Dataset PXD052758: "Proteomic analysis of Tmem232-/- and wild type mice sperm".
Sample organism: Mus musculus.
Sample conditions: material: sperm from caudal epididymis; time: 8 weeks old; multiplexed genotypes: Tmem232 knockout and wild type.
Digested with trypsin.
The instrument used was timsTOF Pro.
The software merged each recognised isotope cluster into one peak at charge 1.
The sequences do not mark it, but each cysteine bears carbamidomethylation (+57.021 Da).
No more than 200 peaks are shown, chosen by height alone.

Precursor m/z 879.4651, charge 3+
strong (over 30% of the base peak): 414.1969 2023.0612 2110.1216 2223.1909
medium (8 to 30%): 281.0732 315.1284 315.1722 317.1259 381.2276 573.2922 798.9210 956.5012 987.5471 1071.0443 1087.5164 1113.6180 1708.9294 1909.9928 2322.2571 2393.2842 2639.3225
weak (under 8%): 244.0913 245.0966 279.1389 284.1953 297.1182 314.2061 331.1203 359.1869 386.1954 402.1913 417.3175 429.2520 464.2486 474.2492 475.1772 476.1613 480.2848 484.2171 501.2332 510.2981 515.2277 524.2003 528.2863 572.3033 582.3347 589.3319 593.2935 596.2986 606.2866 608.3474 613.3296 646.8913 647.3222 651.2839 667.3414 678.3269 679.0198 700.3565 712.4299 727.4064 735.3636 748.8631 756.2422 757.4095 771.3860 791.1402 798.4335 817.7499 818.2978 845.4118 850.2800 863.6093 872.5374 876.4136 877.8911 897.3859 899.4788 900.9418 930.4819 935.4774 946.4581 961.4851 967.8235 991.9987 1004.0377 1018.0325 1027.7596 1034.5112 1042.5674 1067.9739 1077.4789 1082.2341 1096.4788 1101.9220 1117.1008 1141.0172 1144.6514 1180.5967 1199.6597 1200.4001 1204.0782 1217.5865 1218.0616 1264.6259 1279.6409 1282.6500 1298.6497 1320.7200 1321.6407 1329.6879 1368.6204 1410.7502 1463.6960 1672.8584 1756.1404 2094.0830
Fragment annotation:
ion	m/z
y3 +PHK	381.2276
y4 +V	480.2848
y5 +Q	608.3474
y8 +EHL	987.5471
y11 +LYF	1410.7502
y13++ +GQ	798.4335
y14 +L	1708.9294
y16 +NS	1909.9928
y17 +I	2023.0612
y18 +S	2110.1216
y19 +I	2223.1909
y20 +V	2322.2571
y21 +A	2393.2842
b2 +NE	244.0913
b3 +A	315.1284
b4 +V	414.1969
b7 +ISI	727.4064
y10-H2O	1279.6409
b3-H2O	297.1182
b6-H2O	596.2986
internal AVI	284.1953
internal ISI	314.2061
Top candidate: NEAVISINSLGQLYFEHLQVPHK
Assignment confidence: very high, 99%
Molecular formula: C120H186N32O35; Precursor error: -0.9 ppm; Share of listed intensity explained: 45%; Bonds covered: 13 of 22; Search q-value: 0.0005; Protein match: Neutral alpha-glucosidase C (Ganc, Q8BVW0); Protein's organism: Mus musculus; Measured neutral mass: 2635.373 Da